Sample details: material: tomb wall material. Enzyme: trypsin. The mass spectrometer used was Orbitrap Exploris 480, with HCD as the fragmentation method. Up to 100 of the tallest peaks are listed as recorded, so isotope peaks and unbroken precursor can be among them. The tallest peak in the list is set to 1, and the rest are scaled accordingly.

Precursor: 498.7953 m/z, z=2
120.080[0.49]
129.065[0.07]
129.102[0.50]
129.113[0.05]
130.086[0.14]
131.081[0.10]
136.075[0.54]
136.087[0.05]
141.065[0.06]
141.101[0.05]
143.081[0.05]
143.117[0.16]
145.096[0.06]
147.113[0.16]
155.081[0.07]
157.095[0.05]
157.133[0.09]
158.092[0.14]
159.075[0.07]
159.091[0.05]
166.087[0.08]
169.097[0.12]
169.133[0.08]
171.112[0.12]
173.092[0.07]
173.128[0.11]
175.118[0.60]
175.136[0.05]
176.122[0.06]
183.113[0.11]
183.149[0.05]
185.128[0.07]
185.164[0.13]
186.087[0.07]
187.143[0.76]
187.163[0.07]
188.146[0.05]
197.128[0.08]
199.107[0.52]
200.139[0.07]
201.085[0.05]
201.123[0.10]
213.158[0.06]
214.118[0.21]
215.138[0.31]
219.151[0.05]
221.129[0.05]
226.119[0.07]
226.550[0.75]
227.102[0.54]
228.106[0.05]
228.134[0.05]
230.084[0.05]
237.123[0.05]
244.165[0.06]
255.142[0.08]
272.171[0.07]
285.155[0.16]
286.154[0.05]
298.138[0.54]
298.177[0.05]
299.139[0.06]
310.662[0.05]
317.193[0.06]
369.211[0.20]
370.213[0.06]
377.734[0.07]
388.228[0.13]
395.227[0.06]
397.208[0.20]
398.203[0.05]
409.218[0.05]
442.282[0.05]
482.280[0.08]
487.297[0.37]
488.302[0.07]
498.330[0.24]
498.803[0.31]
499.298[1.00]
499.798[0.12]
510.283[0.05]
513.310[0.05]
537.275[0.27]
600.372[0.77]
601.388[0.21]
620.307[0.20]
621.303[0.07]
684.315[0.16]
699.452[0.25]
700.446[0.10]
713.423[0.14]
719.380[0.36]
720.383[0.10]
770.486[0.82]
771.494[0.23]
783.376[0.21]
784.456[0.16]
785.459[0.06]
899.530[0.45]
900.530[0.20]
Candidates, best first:
  PEAVIVAAAR	confident
Modified residues: none
Molecular formula: C44H77N13O13
Calculated mass: 995.5764 Da
Share of listed intensity explained: 37%
Bonds covered: 8 of 9
Precursor neutral mass: 995.576 Da
Ion assignments: 770.486 -> y(8), 600.372 -> y(6), 175.118 -> y(1), 298.138 -> b(3), 227.102 -> b(2), 199.107 -> a(2), 899.530 -> y(9), 487.297 -> y(5), 699.452 -> y(7), 771.494 -> y(8) iso1, 214.118 -> internal AAA, 900.530 -> y(9) iso1, 369.211 -> a(4), 397.208 -> b(4), 158.092 -> y(1)-NH3, 388.228 -> y(4), 488.302 -> y(5) iso1, 370.213 -> a(4) iso1, 299.139 -> b(3) iso1, 176.122 -> y(1) iso1, 317.193 -> y(3), 129.113 -> imm R, 228.106 -> b(2) iso1, 510.283 -> b(5)